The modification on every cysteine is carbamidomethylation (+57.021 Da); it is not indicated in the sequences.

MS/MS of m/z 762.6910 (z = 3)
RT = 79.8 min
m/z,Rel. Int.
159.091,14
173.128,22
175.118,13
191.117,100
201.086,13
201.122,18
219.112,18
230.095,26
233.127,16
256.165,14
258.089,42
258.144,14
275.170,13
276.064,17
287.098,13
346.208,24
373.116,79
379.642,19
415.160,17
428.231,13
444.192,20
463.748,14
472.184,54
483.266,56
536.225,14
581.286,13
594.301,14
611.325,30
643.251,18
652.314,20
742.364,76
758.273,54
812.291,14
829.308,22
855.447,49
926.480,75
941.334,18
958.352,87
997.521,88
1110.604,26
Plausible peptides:
* AFPCDVGNDAEIAALMQHAQK (prob. 0.99)
Precursor error: -2.5 ppm
Cleavages seen: 10 of 20
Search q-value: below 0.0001
From protein: Enoyl-[acyl-carrier-protein] reductase [NADH] (fabI, A0A0K2G6S1)
Position in protein: 59-79
Taxon: Nitrospira moscoviensis
Observed mass: 2285.051 Da
Marked peaks:
* 191.117 = a2
* 997.521 = y9
* 373.116 = internal PCD
* 742.364 = y6
* 926.480 = y8
* 483.266 = y4
* 472.184 = internal PCDV
* 855.447 = y7
* 258.089 = internal PC
* 611.325 = y5
* 230.095 = internal PC-CO
* 1110.604 = y10
* 346.208 = y3
* 219.112 = b2
* 643.251 = internal PCDVGN
* 276.064 = internal CD
* 258.144 = y2-NH3
* 256.165 = internal IAA
* 463.748 = y8^2+
* 594.301 = y5-NH3
* 201.086 = internal AE
* 287.098 = internal GND
* 275.170 = y2
* 428.231 = y7^2+

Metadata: The sample comes from Nitrospira moscoviensis. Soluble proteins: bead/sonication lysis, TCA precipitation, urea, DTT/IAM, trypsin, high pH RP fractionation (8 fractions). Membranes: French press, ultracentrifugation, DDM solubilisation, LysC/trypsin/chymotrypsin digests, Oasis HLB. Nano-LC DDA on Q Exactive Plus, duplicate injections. Recorded for this sample: run type: fraction series; strain: M-1; genome: NZ_CP011801.1; material: cells; medium: NOB mineral salts medium with nitrite; setting: membrane bioreactor, steady state; extract: soluble protein fraction, high pH reversed-phase fractionated; fraction: high pH fraction 8. Peptides were generated by digestion with trypsin.